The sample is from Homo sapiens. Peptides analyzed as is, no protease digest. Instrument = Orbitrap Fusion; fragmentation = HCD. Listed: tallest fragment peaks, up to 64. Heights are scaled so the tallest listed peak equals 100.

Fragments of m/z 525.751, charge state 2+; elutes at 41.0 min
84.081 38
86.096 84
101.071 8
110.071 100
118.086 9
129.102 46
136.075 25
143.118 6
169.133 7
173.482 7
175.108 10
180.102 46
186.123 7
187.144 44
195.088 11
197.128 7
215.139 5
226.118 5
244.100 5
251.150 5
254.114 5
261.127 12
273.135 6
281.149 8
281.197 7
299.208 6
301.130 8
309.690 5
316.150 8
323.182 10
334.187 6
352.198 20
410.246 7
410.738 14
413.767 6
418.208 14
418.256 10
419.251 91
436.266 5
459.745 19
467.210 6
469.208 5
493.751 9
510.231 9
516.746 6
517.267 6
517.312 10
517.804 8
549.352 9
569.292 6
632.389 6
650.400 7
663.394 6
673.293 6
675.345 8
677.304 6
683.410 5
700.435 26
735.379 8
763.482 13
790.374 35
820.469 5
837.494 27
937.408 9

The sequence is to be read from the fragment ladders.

Converting the precursor at m/z 525.751 (2+) to neutral mass gives 1049.487 Da.

The y-ion series, read from the C-terminus, with a start of 19.018 (water plus a proton):
y1 118.086: +99.068 = V
y2 281.149: +163.063 = Y
y3 418.208: +137.059 = H
y 675.345: +257.137 = a gap consistent with E + K, or R + T
y 790.374: +115.029 = D
y 937.408: +147.034 = M(+15.99)
MH+ minus the last y ion: 113.09 = L/I

Result: LM[+15.9949]D<gap 257.137>HYV, incomplete where a mass is shown. L is written for L/I.

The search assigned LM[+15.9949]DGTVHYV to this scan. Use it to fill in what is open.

The gap of 257.137 is GTV, calculated 257.138.
The whole peptide comes to 1049.485 Da, against 1049.487 measured.

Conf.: confident
Peak assignments:
118.086  y1
281.149  y2
418.208  y3
675.345  y6
790.374  y7
937.408  y8
469.208  y8++
261.127  b2
467.210  b8++
197.128  b2-CH4SO
569.292  b6-CH4SO
493.751  p-CH4SO++
516.746  p-H2O++
86.096  imm. L/I
110.071  imm. H
136.075  imm. Y
Probably mixed in: TLHGKILNGV, charge 2, m/z 526.32; its peaks: y2 175.108, b2 215.139, b3 352.198, b6 650.400, y7 700.435, b7 763.482, y8 837.494